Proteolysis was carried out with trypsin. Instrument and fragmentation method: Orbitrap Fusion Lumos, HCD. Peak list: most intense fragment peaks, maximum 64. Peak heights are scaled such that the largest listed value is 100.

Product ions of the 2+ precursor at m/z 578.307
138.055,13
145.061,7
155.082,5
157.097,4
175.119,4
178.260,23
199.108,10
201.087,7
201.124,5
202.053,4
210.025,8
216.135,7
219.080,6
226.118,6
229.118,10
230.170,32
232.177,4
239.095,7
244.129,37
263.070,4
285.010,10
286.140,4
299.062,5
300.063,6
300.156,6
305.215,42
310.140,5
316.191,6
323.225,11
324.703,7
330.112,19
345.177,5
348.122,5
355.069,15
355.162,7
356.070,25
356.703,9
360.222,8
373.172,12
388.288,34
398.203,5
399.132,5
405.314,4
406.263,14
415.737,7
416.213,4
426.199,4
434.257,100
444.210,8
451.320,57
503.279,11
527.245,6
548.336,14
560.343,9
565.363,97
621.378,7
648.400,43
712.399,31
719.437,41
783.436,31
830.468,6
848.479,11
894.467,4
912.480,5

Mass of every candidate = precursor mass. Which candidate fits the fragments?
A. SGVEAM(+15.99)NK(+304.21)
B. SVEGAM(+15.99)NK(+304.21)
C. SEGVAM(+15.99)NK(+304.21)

(A)

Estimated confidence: firm, 99%
Marked peaks:
y2	565.363
y1	451.320
y3-CH4SO	648.400
cleaved tag	305.215
y4-CH4SO	719.437
b3	244.129
y4	783.436
y3	712.399
internal EAM(+15.99)-H2O	330.112
y2-NH3	548.336
b4	373.172
y5-CH4SO	848.479
b5	444.210
a3	216.135
b4-H2O	355.162
b2	145.061
b3-H2O	226.118
internal VEA	300.156
b6-CH4SO	527.245
internal EAM(+15.99)	348.122
a4	345.177
y5	912.480
a5	416.213
internal GVE	286.140
b5-H2O	426.199
y5-H2O	894.467